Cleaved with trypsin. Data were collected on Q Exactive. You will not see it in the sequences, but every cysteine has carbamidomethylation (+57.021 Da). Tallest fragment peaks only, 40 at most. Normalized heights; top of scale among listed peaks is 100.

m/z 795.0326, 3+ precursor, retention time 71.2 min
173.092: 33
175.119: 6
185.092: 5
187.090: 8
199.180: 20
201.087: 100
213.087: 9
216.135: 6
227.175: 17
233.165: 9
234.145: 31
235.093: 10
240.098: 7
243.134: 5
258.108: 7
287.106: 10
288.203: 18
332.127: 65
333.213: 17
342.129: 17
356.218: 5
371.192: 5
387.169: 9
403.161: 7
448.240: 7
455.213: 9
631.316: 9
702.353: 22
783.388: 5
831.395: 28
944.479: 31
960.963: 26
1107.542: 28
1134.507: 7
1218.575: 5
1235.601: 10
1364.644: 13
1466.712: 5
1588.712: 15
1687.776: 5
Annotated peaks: 234.15 (y2 +SK) | 333.21 (y3 +V) | 448.24 (y4 +D) | 783.39 (y7 +TSF) | 1466.71 (y13) | 960.96 (y17++) | 201.09 (b2 +AE) | 332.13 (b3 +M) | 216.14 (y2-H2O) | 173.09 (a2) | 185.09 (internal-PD-CO) | 213.09 (internal-PD) | 243.13 (internal-EL) | 342.13 (internal-PDE) | 455.21 (internal-PDEL)
Proposed peptide: AEMMPDELPDRSEVTSFDVSK
Conf.: 90%
Lower-ranked matches: none
Mods: none
Chemical formula: C100H159N25O38S2
Matched intensity: 52%
Bond coverage: 8 of 20
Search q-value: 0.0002
Precursor neutral mass: 2382.076 Da
Likely co-fragmented peptide: LLEQYLEANNDIR (2+, m/z 795.91): 175.12 (y1) | 227.18 (b2) | 288.20 (y2) | 356.22 (b3) | 631.32 (y5) | 702.35 (y6) | 831.40 (y7) | 944.48 (y8) | 1107.54 (y9) | 1235.60 (y10) | 1364.64 (y11)